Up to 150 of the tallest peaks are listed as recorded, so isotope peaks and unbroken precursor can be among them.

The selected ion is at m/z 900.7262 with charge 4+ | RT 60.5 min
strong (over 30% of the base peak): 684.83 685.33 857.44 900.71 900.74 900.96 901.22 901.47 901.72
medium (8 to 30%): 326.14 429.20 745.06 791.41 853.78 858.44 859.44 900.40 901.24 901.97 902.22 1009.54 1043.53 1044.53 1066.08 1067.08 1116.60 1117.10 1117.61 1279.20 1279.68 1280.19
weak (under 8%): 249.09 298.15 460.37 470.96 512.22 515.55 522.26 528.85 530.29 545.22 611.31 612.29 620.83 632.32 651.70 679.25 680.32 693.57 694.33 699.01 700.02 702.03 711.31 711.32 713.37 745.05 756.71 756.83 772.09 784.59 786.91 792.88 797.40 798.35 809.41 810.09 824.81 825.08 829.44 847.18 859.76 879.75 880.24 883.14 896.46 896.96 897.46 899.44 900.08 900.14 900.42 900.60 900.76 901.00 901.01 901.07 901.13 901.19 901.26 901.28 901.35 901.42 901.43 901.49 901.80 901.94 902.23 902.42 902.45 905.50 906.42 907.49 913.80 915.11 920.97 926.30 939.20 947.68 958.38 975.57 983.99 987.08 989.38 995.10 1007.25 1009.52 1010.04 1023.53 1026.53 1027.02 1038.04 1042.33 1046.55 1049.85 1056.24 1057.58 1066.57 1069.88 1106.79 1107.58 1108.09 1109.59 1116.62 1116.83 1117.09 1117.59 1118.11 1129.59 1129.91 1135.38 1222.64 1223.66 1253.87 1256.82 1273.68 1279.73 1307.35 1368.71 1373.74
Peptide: TLGNFVKATFAALSKTYGFLTPDLWPETHFVK
Conf.: 90%
Monoisotopic mass: 3598.8864 Da
Explained intensity: 19%
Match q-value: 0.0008
Residues the ladder does not order: T1-F5, K7-A12, L13-F19, P22-L24, P26-T28, H29-K32
Peaks accounted for:
y7: 857.44
y11(2+): 685.33
b21(2+): 1117.10
y7 iso1: 858.44
y7(2+): 429.20
y8: 1043.53
b20(2+): 1066.08
b24(2+): 1279.68
b21(3+): 745.06
b19(2+): 1009.54
y4-H2O: 512.22
y8(2+): 522.26
b12(2+): 611.31
y27(3+): 1023.53
b6: 632.32
precursor-H2O(4+): 896.46
y11: 1368.71
y4: 530.29

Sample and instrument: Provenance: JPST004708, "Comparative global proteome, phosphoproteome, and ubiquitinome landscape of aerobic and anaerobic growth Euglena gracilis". Organism of origin: Euglena gracilis. Protein digestion was performed with trypsin. Fragment masses are of low resolution, good to about 0.5 m/z.